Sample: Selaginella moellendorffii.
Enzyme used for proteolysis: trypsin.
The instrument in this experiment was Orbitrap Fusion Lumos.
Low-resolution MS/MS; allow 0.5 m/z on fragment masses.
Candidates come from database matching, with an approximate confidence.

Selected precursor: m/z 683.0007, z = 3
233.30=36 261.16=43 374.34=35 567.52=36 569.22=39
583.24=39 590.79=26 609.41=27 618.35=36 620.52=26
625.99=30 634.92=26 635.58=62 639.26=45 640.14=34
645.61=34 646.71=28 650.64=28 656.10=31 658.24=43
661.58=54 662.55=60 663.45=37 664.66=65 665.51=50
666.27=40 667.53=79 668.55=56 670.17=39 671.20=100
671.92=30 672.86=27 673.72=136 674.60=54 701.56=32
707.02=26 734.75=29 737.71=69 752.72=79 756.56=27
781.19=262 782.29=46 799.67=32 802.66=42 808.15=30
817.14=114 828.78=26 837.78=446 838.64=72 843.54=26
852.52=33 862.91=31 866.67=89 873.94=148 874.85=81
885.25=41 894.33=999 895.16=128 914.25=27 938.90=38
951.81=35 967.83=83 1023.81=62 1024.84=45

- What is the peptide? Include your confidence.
  LFILSYHDEFM[Oxidation]PYLDK
Confidence: near certain

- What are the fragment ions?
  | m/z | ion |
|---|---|
| 374.34 | b_3 |
| 635.58 | y_5 |
| 656.10 | y_10^2 |
| 781.19 | y_12^2 |
| 837.78 | y_13^2 |
| 894.33 | y_14^2 |
| 967.83 | y_15^2 |

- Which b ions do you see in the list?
  b3.

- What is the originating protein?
  Lipoxygenase (SELMODRAFT_446635, D8ST62), residues 416 to 431 (other genes whose proteins hold it: 2).